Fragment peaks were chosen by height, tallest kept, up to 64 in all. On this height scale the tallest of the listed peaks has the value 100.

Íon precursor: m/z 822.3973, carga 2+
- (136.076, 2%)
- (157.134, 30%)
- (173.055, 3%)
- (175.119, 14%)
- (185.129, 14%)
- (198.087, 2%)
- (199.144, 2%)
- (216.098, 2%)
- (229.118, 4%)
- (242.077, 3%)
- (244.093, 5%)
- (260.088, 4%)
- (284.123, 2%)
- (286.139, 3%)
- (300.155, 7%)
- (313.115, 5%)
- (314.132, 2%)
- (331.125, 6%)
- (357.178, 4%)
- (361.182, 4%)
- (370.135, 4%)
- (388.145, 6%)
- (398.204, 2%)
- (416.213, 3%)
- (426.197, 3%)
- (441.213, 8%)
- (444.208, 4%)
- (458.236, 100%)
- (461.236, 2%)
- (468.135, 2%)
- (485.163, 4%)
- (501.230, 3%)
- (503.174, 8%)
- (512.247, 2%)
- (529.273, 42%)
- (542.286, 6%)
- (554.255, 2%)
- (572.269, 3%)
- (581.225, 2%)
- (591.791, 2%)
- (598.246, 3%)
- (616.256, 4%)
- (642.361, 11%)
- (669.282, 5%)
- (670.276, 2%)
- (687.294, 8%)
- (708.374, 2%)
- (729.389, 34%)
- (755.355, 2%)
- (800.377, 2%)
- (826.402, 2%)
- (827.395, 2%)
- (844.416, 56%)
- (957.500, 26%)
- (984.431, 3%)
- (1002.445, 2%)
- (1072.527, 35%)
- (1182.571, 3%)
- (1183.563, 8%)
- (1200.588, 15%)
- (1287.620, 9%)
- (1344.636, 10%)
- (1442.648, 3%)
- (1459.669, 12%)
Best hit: ALDGSQDIDSLAPGER
P(correct): 99%
Mods: none
Chemical formula: C67H110N20O28
Explained intensity: 91%
Cleavages seen: 13 of 15
Residues the ladder does not order: A1-L2, G14-E15
Annotated peaks:
- 157.134: a2
- 173.055: int DG
- 175.119: y1
- 185.129: b2
- 198.087: int SQ-H2O
- 216.098: int SQ
- 229.118: int LD
- 242.077: int DGS-H2O
- 244.093: int QD
- 260.088: int DGS
- 284.123: int PGE
- 286.139: int LDG
- 300.155: b3
- 313.115: int SQD-H2O
- 331.125: int SQD
- 357.178: b4
- 361.182: y3
- 388.145: int DGSQ
- 416.213: a5
- 426.197: b5-H2O
- 441.213: y4-NH3
- 444.208: b5
- 458.236: y4
- 512.247: y5-NH3
- 529.273: y5
- 554.255: b6-H2O
- 572.269: b6
- 591.791: y11-H2O 2+
- 642.361: y6
- 669.282: b7-H2O
- 687.294: b7
- 729.389: y7
- 800.377: b8
- 826.402: y8-H2O
- 827.395: y8-NH3
- 844.416: y8
- 957.500: y9
- 984.431: b10-H2O
- 1002.445: b10
- 1072.527: y10
- 1182.571: y11-H2O
- 1183.563: y11-NH3
- 1200.588: y11
- 1287.620: y12
- 1344.636: y13
- 1442.648: y14-NH3
- 1459.669: y14

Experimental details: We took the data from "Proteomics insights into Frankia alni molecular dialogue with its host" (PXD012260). Sample source (organism): Frankia alni ACN14a. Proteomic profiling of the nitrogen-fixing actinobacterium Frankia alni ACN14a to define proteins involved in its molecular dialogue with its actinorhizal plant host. Sample conditions: strain: ACN14a. Peptides were produced with trypsin as the protease. Analysis was carried out on Q Exactive.